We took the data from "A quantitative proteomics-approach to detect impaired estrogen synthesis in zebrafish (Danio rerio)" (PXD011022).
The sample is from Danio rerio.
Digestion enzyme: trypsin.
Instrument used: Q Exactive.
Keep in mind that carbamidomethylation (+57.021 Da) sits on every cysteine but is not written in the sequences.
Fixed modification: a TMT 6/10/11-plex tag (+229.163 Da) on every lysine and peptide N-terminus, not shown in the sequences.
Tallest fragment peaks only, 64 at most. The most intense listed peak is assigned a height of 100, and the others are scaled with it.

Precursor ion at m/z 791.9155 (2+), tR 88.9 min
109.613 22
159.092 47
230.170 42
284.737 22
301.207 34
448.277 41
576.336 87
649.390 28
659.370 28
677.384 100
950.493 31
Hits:
1. AFQTWSETSILA: 90%
Modifications: only the fixed ones
Precursor mass error: -4.9 ppm
Cleavages seen: 5 of 11
Specificity: one end was not made by the enzyme
Order taken from the database: W5-S6, E7-A12
Matched peaks:
m/z 159.09: Imm-W
m/z 230.17: whole tag
m/z 301.21: b1
m/z 448.28: b2
m/z 576.34: b3
m/z 649.39: a4
m/z 659.37: b4-H2O
m/z 677.38: b4
m/z 950.49: b6